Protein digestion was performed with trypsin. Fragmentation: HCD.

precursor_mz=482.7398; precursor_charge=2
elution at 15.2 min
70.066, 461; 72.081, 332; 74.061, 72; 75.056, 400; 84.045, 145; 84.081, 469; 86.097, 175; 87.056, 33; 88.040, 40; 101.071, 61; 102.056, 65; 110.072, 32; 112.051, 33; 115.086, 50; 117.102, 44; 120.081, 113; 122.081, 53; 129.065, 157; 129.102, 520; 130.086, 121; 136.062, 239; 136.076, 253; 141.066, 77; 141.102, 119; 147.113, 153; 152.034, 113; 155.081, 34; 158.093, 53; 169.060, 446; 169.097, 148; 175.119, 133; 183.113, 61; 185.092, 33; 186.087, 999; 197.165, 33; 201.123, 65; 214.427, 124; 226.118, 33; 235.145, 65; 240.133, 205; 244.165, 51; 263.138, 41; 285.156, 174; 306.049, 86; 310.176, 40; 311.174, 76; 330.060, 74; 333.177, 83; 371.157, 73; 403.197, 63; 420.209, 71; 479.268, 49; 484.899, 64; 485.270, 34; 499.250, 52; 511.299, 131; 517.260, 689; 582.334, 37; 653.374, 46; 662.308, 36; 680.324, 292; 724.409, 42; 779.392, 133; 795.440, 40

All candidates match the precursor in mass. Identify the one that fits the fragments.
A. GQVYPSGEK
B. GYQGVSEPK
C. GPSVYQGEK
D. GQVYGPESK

GQVYPSGEK, labeled A. Per candidate, the matched b and y ions number 8 for A, 2 for B, 3 for C and 6 for D.

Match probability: 99%
Annotation:
147.113,y1
333.177,y3
420.209,y4
517.260,y5
680.324,y6
779.392,y7
186.087,b2
285.156,b3
129.102,y1-H2O
130.086,y1-NH3
499.250,y5-H2O
662.308,y6-H2O
169.060,b2-NH3
158.093,a2
185.092,internal PS
235.145,internal VY-CO
263.138,internal VY
371.157,internal PSGE
70.066,imm(P)
72.081,imm(V)
84.045,imm(E-H2O)
84.081,imm(K-NH3)
101.071,imm(Q)
102.056,imm(E)
136.076,imm(Y)